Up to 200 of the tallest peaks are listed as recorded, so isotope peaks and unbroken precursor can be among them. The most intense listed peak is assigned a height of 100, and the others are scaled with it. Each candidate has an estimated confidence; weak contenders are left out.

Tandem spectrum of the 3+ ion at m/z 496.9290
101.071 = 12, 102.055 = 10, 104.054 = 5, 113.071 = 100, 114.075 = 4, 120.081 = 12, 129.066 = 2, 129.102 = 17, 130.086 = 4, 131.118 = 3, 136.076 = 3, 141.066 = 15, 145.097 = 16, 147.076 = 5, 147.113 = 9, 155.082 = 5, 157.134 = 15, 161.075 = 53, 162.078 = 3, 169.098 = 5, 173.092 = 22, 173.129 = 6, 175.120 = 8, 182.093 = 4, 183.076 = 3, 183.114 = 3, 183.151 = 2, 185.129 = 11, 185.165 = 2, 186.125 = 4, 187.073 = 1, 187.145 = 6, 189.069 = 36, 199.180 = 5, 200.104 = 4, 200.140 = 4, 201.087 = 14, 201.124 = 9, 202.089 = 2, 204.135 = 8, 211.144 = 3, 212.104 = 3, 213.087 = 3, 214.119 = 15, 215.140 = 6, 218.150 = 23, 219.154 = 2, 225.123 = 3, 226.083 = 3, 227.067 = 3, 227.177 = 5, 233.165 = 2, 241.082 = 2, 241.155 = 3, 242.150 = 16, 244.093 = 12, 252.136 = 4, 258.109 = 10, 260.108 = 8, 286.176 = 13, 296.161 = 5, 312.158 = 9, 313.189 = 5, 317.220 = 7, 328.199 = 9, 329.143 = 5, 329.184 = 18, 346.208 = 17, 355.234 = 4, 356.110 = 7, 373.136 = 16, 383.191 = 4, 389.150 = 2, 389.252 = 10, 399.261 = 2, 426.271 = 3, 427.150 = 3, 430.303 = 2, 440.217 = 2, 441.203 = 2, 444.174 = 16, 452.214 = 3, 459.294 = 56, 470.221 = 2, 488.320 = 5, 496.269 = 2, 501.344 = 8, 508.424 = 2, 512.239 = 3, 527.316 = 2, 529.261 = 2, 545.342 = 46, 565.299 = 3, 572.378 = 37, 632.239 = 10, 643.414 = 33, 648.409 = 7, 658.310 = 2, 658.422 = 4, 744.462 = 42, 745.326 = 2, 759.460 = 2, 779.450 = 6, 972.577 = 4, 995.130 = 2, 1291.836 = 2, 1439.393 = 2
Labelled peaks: 147.113 -> y1; 218.150 -> y2; 346.208 -> y3; 459.294 -> y4; 572.378 -> y5; 643.414 -> y6; 744.462 -> y7; 189.069 -> b2; 260.108 -> b3; 632.239 -> b6; 745.326 -> b7; 129.102 -> y1-H2O; 130.086 -> y1-NH3; 200.140 -> y2-H2O; 201.124 -> y2-NH3; 328.199 -> y3-H2O; 329.184 -> y3-NH3; 161.075 -> a2; 286.176 -> ITA internal; 313.189 -> LQA internal; 355.234 -> ILQ internal; 373.136 -> DQE internal; 399.261 -> ITAI internal; 426.271 -> AILQ internal; 444.174 -> ADQE internal; 101.071 -> imm. Q; 102.055 -> imm. E; 104.054 -> imm. M; 162.078 -> a2 M+1; 219.154 -> y2 M+1
Best candidate: GMADQEITAILQAK - 0.99
Molecular formula: C63H109N17O22S
Monoisotopic mass: 1487.7654 Da
Precursor error: -0.1 ppm
Neutral mass: 1487.765 Da

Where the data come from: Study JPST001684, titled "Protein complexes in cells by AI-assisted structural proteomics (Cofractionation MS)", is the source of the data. In terms of species, the sample is from Bacillus subtilis subsp. subtilis str. 168. Proteolysis was carried out with trypsin. Acquisition was done on Q Exactive.